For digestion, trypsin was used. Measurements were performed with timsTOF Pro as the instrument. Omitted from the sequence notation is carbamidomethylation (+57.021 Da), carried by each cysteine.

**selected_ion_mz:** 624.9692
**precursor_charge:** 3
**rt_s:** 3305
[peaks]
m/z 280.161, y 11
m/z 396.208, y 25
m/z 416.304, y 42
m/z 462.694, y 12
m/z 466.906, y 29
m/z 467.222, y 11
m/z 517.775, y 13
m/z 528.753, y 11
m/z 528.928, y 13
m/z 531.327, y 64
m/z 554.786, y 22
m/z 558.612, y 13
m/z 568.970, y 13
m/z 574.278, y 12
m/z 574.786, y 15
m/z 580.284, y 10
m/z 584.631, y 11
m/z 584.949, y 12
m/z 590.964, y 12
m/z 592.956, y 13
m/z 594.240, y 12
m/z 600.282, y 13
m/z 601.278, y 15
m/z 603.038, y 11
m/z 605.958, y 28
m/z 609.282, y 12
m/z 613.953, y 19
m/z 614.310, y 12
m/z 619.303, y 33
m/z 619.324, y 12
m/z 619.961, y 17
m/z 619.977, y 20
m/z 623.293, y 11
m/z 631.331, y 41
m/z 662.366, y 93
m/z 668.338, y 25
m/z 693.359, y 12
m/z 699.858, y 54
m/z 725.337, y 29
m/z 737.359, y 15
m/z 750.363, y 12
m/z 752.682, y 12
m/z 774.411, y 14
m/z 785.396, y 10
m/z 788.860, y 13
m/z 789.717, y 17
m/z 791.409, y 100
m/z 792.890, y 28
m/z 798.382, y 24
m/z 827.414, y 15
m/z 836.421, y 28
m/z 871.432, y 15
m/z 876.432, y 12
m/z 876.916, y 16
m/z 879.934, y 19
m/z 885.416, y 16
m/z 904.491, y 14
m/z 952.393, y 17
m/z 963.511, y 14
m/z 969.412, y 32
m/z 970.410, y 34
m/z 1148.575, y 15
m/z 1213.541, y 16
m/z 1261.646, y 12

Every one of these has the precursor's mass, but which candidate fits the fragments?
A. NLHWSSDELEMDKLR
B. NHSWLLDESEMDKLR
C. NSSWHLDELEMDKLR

C fits best.

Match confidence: confident
Peak labels: 416.30 y3, 531.33 y4, 662.37 y5, 791.41 y6, 396.21 y6(2+), 904.49 y7, 1148.58 y9, 574.79 y9(2+), 1261.65 y10, 631.33 y10(2+), 699.86 y11(2+), 792.89 y12(2+), 836.42 y13(2+), 879.93 y14(2+), 725.34 b6, 969.41 b8, 827.41 y13-H2O(2+), 871.43 y14-NH3(2+), 594.24 b5-H2O, 952.39 b8-NH3, 619.30 p-NH3(3+), 970.41 b8+i